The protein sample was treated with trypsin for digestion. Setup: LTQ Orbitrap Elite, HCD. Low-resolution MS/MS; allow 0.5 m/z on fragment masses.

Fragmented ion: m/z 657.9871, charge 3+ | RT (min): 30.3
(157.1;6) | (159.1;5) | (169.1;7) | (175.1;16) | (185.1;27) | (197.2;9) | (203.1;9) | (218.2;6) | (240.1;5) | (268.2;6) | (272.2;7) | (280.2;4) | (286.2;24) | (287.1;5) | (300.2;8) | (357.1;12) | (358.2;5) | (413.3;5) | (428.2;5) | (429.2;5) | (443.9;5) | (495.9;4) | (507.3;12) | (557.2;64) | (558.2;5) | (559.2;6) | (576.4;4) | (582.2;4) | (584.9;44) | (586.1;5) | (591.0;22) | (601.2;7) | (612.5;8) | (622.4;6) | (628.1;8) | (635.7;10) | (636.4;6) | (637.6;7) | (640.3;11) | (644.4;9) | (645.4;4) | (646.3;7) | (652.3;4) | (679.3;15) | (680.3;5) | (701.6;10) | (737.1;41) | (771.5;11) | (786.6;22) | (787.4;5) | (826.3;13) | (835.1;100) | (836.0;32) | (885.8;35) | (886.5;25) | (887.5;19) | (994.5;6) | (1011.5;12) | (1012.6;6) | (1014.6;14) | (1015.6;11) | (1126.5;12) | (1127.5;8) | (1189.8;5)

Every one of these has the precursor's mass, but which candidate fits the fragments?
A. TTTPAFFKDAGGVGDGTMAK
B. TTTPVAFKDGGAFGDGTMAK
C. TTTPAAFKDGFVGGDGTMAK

Option B: TTTPVAFKDGGAFGDGTMAK.

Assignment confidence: 99%
Peaks accounted for: 175.1 a2 or y3^2+; 185.1 b2-H2O; 203.1 b2; 218.2 y2; 286.2 b3-H2O; 507.3 y5; 557.2 y17^3+; 591.0 y18^3+; 622.4 y6; 628.1 y13^2+; 679.3 y7; 680.3 y7 isotope; 701.6 y14^2+; 737.1 y15^2+; 786.6 y16^2+; 826.3 y8 or y17-H2O^2+; 835.1 y17^2+; 885.8 y18^2+; 1011.5 y11; 1012.6 y11 isotope; 1126.5 y12; 1127.5 y12 isotope